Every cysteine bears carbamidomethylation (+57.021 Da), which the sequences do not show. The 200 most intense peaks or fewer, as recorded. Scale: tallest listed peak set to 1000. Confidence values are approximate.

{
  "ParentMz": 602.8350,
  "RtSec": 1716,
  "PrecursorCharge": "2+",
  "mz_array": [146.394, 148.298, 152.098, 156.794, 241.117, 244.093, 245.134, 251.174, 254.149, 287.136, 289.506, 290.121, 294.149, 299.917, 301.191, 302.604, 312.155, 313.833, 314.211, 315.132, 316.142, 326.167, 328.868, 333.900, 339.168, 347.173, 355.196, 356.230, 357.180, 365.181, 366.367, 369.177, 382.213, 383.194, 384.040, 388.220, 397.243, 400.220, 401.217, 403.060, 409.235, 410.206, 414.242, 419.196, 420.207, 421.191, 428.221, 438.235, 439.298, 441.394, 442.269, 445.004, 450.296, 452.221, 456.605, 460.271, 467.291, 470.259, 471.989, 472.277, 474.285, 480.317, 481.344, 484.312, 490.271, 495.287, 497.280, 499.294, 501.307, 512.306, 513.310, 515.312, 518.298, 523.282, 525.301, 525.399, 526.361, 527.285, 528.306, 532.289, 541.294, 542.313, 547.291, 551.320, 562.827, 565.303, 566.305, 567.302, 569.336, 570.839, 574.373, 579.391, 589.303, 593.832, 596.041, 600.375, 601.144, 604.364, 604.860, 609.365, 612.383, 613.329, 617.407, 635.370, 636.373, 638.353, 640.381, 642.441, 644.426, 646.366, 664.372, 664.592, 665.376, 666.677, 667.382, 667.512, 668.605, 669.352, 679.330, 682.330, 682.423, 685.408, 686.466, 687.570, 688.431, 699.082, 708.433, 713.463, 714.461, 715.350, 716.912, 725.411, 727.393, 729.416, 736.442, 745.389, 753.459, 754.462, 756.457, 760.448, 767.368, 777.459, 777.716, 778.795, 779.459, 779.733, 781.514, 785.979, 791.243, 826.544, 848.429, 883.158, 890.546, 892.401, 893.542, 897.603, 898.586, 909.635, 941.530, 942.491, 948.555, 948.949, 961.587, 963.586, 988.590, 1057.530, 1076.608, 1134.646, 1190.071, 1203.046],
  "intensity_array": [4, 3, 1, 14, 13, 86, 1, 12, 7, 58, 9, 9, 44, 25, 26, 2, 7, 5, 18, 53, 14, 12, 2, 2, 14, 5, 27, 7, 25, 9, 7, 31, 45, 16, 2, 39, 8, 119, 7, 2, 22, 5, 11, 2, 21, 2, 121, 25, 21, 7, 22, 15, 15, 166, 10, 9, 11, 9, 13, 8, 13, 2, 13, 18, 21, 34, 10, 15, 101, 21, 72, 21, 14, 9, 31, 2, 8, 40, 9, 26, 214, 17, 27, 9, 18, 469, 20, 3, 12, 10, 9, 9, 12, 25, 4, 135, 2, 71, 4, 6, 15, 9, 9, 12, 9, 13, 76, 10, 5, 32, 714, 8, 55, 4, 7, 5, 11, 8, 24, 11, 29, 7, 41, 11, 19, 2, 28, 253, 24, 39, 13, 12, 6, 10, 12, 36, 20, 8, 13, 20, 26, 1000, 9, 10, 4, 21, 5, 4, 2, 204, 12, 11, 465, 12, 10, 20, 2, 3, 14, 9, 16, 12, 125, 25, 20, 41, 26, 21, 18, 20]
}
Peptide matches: {"AGDALLVLSAM[Oxidation]K": 0.99}
Formula: C52H93N13O17S | Monoisotopic mass: 1203.6533 Da | Explained intensity: 73% | Bond coverage: 9 of 11 | Observed mass: 1203.655 Da | Order taken from the database: A1-G2, M11-K12
Fragment assignments:
244.093: b3+
287.136: a4+
294.149: y2+
301.191: y3-CH4SO+
315.132: b4+
357.180: int(GDAL)
365.181: y3+
388.220: y4-CH4SO+
400.220: a5+
410.206: b5-H2O+
419.196: int(LSAM[Oxidation])
428.221: b5+
452.221: y4+
501.307: y5-CH4SO+
513.310: a6+
523.282: b6-H2O+
541.294: b6+
547.291: y5-H2O+
565.303: y5+
566.305: y5+ isotope
570.839: precursor-CH4SO++
593.832: precursor-H2O++
600.375: y6-CH4SO+
640.381: b7+
646.366: y6-H2O+
664.372: y6+
665.376: y6+ isotope
713.463: y7-CH4SO+
714.461: y7-CH4SO+ isotope
753.459: b8+
754.462: b8+ isotope
777.459: y7+
826.544: y8-CH4SO+
890.546: y8+
961.587: y9+
1076.608: y10+

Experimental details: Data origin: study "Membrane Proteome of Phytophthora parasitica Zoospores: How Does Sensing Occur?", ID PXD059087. Sample from Phytophthora nicotianae. Sample details: material: zoospore flagella membrane fraction; time: zoospore stage; medium: V8 liquid medium, then 2% water agar for 7 days, zoospores released in water; extract: membrane-enriched (Mem-PER), SDS-PAGE gel band in-gel tryptic digest. Cleavage enzyme: trypsin. The data come from timsTOF Pro.